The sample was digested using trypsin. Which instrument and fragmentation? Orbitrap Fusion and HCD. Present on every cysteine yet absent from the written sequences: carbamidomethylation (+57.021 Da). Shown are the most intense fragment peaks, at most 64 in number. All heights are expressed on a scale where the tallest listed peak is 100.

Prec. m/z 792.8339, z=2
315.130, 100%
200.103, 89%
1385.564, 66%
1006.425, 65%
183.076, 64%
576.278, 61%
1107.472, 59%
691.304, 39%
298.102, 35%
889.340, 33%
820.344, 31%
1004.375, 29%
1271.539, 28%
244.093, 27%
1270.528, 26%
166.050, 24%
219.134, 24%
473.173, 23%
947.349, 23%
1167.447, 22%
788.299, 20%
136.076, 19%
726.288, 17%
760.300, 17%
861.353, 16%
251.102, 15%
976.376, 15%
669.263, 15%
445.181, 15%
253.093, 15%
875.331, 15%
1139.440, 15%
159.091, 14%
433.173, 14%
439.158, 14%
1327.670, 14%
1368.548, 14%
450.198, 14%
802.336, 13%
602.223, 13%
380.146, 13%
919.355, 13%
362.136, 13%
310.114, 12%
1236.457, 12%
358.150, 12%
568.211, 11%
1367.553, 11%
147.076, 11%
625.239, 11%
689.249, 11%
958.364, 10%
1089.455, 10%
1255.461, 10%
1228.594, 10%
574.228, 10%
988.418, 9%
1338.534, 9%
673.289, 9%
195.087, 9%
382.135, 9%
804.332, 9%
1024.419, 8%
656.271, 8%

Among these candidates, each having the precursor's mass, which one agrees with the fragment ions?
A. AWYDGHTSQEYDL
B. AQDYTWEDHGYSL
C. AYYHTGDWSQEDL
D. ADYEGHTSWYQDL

B - AQDYTWEDHGYSL.

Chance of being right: 99%
Ion assignments:
315.130: b3
200.103: b2
1385.564: y11
1006.425: y8
183.076: b2-17
576.278: y5
1107.472: y9
691.304: y6
298.102: b3-17
820.344: y7
1271.539: y10 M+1
244.093: QD internal
1270.528: y10
219.134: y2
136.076: imm Y
251.102: YS internal
445.181: HGYS internal
253.093: DH internal
159.091: imm W
439.158: EDHG internal
1368.548: y11-18 M+1
802.336: y7-18
380.146: DYT internal
362.136: DYT-18 internal
310.114: DHG internal
358.150: HGY internal
568.211: WEDH internal
1367.553: y11-18
1089.455: y9-18
988.418: y8-18
673.289: y6-18
195.087: HG internal
382.135: EDH internal